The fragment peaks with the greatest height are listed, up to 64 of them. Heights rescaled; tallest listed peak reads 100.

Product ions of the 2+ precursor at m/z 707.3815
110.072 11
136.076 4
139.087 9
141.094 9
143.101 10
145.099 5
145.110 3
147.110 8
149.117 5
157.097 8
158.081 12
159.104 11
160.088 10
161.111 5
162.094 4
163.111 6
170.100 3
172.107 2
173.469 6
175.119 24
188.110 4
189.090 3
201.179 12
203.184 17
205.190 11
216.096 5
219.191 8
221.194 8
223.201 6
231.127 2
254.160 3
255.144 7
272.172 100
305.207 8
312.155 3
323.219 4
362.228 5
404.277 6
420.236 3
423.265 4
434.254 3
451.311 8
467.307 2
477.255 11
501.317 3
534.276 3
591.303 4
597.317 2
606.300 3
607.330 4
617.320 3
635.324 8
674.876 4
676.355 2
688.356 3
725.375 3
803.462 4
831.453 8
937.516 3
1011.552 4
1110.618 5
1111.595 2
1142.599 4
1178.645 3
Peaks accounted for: {"175.12": "y1", "254.16": "y2-H2O", "255.14": "y2-NH3", "272.17": "y2", "312.16": "PVD internal", "362.23": "b1", "477.26": "b2", "534.28": "b3", "617.32": "b4-H2O", "635.32": "b4", "803.46": "a6", "831.45": "b6", "937.52": "y9", "1142.60": "b9"}
First choice: [+304.2054]-GDGTPVPVDPR
How sure: 99%
PTMs: an iTRAQ 8-plex tag on the N-terminus
Chemical formula: C54[13C]7H100N17[15N]O20
Monoisotopic mass: 1412.7566 Da
Error: -5.8 ppm
Matched intensity: 39%
Bonds covered: 7 of 10
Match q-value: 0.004

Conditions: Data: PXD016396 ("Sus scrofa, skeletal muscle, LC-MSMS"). In terms of species, the sample is from Sus scrofa domesticus. Experimental condition: run type: fraction series; strain: Duroc x Landrace x Large White crossbred; material: longissimus dorsi skeletal muscle; multiplexed diets: control (1.31% lysine), lysine deficiency (0.83% lysine), lysine rescue, pooled reference; fraction: 8. Digestion of the proteins employed trypsin. Fragmentation was carried out by HCD, with Orbitrap Fusion as the instrument.